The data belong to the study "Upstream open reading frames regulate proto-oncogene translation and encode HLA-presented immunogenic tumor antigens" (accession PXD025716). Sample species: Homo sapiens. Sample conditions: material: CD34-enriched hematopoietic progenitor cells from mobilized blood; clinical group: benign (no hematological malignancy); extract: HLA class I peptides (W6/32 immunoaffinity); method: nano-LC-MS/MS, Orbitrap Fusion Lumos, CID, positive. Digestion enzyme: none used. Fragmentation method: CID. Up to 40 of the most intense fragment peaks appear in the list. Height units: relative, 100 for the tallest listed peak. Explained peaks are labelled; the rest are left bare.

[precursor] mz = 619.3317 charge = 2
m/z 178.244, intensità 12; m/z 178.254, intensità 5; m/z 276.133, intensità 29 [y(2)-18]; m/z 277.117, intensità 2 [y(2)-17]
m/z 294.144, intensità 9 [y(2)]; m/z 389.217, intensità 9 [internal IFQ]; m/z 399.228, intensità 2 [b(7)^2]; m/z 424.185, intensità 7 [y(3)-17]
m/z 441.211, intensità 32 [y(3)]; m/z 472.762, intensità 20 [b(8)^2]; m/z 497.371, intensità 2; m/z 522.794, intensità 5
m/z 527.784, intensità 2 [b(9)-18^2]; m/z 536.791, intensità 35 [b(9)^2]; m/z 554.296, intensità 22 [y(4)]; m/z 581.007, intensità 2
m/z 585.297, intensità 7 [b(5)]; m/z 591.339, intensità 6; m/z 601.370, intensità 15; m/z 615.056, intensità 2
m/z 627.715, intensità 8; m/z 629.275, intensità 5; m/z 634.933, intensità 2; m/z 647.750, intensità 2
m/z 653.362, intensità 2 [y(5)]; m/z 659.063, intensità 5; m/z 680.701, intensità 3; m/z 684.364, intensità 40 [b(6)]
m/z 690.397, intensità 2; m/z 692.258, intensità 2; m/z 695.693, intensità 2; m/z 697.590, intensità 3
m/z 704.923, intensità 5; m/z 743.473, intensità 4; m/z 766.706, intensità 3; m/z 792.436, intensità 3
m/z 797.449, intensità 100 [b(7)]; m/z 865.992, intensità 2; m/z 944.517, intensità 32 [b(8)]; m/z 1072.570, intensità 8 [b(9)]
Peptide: READLVIFQF
Est. probability: 99%
Lower-ranked matches: none found
Elemental formula: C58H88N14O16
Monoisotopic mass: 1236.6503 Da
Matched intensity: 79%
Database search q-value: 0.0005
Protein: Ribosyldihydronicotinamide dehydrogenase [quinone] (NQO2, P16083)
Residues: 93-102
Species: Homo sapiens
Precursor neutral mass: 1236.649 Da
Residues the ladder does not order: R1-L5